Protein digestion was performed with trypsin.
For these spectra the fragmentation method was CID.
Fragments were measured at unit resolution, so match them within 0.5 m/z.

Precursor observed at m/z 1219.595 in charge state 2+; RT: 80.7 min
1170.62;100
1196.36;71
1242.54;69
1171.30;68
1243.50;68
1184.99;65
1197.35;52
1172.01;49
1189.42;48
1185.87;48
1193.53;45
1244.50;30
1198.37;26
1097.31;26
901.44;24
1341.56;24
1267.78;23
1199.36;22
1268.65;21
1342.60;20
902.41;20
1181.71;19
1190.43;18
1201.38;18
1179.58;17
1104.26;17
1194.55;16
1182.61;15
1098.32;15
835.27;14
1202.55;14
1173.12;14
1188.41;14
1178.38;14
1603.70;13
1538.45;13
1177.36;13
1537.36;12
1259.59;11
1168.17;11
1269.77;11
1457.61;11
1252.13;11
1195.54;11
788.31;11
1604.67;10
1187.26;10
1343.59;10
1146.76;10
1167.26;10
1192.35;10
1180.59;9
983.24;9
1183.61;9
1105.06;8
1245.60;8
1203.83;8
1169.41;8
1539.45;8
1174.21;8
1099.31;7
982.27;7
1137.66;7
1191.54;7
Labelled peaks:
| m/z | ion |
|---|---|
| 1196.36 | b10 |
| 1242.54 | y11 |
| 1243.50 | y11 M+1 |
| 1197.35 | b10 M+1 |
| 1097.31 | b9 |
| 901.44 | y8 |
| 1341.56 | y12 |
| 1342.60 | y12 M+1 |
| 1098.32 | b9 M+1 |
| 835.27 | b7 |
| 1178.38 | b10-18 |
| 1603.70 | y14 |
| 788.31 | y7 |
| 1604.67 | y14 M+1 |
| 982.27 | b8 |
Sequence: GKEEEFDFDVPEDLGPLQFVK, probability 0.90
Mods: none
Molecular formula: C112H164N24O37
Theoretical neutral mass: 2437.1689 Da
Explained intensity: 31%
Bonds covered: 6 of 20
Measured neutral mass: 2437.175 Da